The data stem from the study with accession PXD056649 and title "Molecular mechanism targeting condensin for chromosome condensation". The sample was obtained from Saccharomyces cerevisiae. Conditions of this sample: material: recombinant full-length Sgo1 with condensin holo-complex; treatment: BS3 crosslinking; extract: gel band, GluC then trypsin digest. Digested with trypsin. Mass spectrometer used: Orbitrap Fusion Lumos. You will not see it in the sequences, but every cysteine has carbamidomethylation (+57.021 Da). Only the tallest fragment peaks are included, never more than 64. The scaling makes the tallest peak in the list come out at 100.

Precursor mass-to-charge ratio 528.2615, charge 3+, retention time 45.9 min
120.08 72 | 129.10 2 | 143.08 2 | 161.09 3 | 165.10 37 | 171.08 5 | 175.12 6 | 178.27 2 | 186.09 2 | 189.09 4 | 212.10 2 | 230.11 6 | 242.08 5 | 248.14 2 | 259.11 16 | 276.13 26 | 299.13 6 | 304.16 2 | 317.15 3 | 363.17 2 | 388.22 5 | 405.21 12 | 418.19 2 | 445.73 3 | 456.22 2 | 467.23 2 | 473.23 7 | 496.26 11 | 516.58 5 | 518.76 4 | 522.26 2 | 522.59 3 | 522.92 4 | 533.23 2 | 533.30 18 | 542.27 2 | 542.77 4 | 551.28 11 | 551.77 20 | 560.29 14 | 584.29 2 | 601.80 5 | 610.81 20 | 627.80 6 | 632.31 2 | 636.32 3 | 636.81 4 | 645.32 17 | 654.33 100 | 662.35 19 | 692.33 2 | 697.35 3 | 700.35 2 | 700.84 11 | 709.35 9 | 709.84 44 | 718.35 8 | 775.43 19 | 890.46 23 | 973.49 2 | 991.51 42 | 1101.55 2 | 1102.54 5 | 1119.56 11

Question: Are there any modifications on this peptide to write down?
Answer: No reportable modification.

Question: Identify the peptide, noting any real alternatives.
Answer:
* FQSTQTDLEKTER: confident

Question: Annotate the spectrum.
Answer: immonium F (120.08) | int ST-CO (161.09) | int ST-H2O (171.08) | y1 (175.12) | int ST (189.09) | int TQ-H2O (212.10) | int TQ (230.11) | a2 (248.14) | b2-NH3 (259.11) | b2 (276.13) | int QST-H2O (299.13) | y2 (304.16) | int QST (317.15) | b3 (363.17) | y6++ (388.22) | y3 (405.21) | int STQT (418.19) | y7++ (445.73) | y8++ (496.26) | precursor-H2O+++ (522.26) | precursor-NH3+++ (522.59) | precursor-NH3+++ isotope (522.92) | y4 (533.30) | y9-H2O++ (551.28) | y9-NH3++ (551.77) | y9++ (560.29) | y10-H2O++ (601.80) | y10++ (610.81) | y5-NH3 (645.32) | y11++ (654.33) | y5 (662.35) | y12-H2O++ (709.35) | y12-NH3++ (709.84) | y12++ (718.35) | y6 (775.43) | y7 (890.46) | y8-H2O (973.49) | y8 (991.51) | y9-H2O (1101.55) | y9-NH3 (1102.54) | y9 (1119.56)

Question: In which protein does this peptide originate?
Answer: Structural maintenance of chromosomes protein 2 (SMC2, P38989), residues 220 to 232.

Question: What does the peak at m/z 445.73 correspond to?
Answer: The peak at m/z 445.73 is assigned to y7++, which represents the last 7 residues (DLEKTER), charge 2+.

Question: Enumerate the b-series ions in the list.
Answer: b2 and b3.